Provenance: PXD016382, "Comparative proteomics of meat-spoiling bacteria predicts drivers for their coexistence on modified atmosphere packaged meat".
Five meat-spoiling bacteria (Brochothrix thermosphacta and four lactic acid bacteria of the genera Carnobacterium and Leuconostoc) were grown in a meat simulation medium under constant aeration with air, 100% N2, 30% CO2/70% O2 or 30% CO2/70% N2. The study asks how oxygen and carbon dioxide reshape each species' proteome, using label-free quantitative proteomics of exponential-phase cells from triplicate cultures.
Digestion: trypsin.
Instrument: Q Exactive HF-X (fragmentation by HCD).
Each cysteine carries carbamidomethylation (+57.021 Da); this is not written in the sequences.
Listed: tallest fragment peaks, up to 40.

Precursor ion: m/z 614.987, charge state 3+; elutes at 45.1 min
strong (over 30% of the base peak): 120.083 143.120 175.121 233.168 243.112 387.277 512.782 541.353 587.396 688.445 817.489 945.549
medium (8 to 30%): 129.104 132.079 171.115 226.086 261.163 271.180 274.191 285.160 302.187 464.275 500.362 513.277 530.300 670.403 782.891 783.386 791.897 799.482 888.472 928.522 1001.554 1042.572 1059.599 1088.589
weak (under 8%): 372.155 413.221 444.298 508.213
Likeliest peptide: FIQDNHSLSMEPGVIR
Probability: 0.99
Could also be: none in contention
Modified residues: none
Theoretical neutral mass: 1841.9094 Da
Bond coverage: 9 of 15
Species: Carnobacterium divergens
Precursor neutral mass: 1841.939 Da
Order taken from the database: F1-I2, Q3-H6, S9-M10, V14-I15
Annotated peaks:
  175.121 y1
  387.277 y3
  444.298 y4
  541.353 y5
  271.180 y5^2
  670.403 y6
  888.472 y8
  1001.554 y9
  1088.589 y10
  791.897 y14^2
  261.163 b2
  782.891 y14-H2O^2
  783.386 y14-NH3^2
  233.168 a2
  120.083 Imm-F
Probable second peptide in the scan: GLNQETSILVR, charge 2, m/z 615.36; its peaks: b2 171.115, y2 274.191, b3 285.160, b4 413.221, y4 500.362, y5 587.396, y6 688.445, y7 817.489, y8 945.549, y9 1059.599